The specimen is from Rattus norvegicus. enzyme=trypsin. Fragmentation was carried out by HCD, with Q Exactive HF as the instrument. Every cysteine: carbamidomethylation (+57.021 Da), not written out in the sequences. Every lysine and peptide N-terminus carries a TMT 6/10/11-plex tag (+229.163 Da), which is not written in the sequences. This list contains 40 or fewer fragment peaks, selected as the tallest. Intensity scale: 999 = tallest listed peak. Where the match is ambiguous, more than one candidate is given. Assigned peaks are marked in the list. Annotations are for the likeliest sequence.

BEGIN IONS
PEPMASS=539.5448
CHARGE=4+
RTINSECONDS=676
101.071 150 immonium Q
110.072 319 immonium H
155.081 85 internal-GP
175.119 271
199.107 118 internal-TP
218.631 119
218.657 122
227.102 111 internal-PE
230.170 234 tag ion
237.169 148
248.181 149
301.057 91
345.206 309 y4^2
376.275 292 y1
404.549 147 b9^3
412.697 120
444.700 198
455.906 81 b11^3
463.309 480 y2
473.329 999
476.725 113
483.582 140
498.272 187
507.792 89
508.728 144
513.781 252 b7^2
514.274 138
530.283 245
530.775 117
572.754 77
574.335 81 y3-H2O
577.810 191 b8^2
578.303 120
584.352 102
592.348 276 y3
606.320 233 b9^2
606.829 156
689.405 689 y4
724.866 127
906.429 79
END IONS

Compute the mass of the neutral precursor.
2154.150 Da. Working: subtract the proton mass 1.00728 from the m/z, then multiply by 4.

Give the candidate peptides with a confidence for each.
RVSSETHQGPGTPESK (confidence 99%)

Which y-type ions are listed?
y1, y2, y3 and y4.

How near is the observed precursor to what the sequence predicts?
Calculated m/z 539.5431 implies an error of +3.1 ppm.

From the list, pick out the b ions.
b7, b8, b9 and b11.